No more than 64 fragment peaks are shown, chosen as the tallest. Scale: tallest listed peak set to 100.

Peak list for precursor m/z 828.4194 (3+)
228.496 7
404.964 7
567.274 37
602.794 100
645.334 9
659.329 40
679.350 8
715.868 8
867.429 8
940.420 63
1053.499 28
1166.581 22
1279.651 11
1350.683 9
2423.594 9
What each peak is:
b9(2+): 567.274
b10(2+): 602.794
b11(2+): 659.329
b5: 679.350
b12(2+): 715.868
b7: 867.429
y8: 940.420
y9: 1053.499
y10: 1166.581
y11: 1279.651
y12: 1350.683
Peptide: RVEFFTSHEALLLGFEEAMTR (90%)
Mods: none
Formula: C112H171N29O33S
Monoisotopic mass: 2482.2315 Da
Explained intensity: 91%
Cleavages seen: 7 of 20
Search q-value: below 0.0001
Protein's organism: Caulobacter vibrioides
Observed mass: 2482.236 Da
Order not fixed by the main ion series: R1-F5, T6-S7, H8-E9, G14-R21

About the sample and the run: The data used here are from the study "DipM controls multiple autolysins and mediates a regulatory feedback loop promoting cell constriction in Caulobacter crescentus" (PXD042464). Taxon: Caulobacter vibrioides. Conditions of this sample: strain: NA1000 derivative; material: cells; extract: anti-FLAG co-immunoprecipitation after formaldehyde crosslinking. Cleavage enzyme: trypsin. Instrument: Q Exactive Plus, HCD.